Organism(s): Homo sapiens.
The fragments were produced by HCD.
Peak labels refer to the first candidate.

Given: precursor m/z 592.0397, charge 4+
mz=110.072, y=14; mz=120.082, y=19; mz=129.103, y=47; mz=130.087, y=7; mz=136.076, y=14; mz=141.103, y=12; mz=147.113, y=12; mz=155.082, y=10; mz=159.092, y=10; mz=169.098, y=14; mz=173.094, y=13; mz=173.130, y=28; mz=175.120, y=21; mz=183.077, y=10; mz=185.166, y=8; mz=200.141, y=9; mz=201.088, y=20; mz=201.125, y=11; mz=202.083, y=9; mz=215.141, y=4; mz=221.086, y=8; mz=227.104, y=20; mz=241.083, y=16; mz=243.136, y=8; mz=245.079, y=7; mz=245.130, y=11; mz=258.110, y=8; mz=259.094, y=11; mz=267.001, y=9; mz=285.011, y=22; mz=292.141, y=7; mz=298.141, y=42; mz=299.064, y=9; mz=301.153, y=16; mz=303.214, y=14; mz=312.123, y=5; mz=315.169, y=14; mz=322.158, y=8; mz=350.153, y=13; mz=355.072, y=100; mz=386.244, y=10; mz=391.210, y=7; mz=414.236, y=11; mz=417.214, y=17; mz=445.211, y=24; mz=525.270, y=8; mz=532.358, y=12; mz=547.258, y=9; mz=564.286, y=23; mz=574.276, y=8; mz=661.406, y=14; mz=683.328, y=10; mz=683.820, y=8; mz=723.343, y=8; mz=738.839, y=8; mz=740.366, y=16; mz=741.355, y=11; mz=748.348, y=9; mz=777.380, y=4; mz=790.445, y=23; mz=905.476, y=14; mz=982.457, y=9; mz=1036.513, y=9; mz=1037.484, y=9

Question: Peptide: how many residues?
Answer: Length: 20 residues.

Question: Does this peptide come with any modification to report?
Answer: Negative.

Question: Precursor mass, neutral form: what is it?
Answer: Subtract 1.00728 from the m/z and multiply the result by 4: 2364.130 Da.

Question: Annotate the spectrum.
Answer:
  147.113 y1
  303.214 y2
  532.358 y4
  661.406 y5
  790.445 y6
  905.476 y7
  1036.513 y8
  683.328 y11 2+
  301.153 b3
  414.236 b4
  129.103 y1-H2O
  130.087 y1-NH3
  574.276 y9-H2O 2+
  738.839 y12-H2O 2+
  169.098 b2-H2O
  525.270 b5-NH3
  740.366 b7-H2O
  741.355 b7-NH3
  386.244 a4
  315.169 internal SNL

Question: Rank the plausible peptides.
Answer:
  VSNLQESLEAEEMDEETKRK	99%

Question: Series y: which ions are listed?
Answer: y1, y2, y4, y5, y6, y7, y8 and y11.

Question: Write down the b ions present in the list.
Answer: b3 and b4.